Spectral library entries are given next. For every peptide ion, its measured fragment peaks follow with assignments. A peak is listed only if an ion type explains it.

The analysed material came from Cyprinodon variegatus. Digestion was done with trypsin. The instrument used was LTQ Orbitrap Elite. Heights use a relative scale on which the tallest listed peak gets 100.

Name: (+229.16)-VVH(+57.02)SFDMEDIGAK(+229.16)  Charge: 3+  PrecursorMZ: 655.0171
110.07 17 H immonium
120.08 17 F immonium
230.17 100 whole tag
329.24 12 b1
346.21 11 b4-H2O²⁺
355.21 13 b4²⁺
376.28 32 y1
428.31 65 b2
447.31 14 y2
504.34 29 y3
594.39 48 a3
617.42 19 y4
622.39 74 b3
971.51 100 b6
Reliability: 0.90

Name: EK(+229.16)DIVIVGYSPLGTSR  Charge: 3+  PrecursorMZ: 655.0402
136.08 18 Y immonium
175.12 13 y1
230.17 100 whole tag
245.13 9 y2-NH3
487.31 13 b2
584.32 14 b3-H2O
602.33 96 b3
630.36 12 y6
687.42 12 a4
715.42 50 b4
717.39 15 y7
786.49 14 a5
814.49 37 b5
937.47 51 y9
1036.53 25 y10
Reliability: 0.99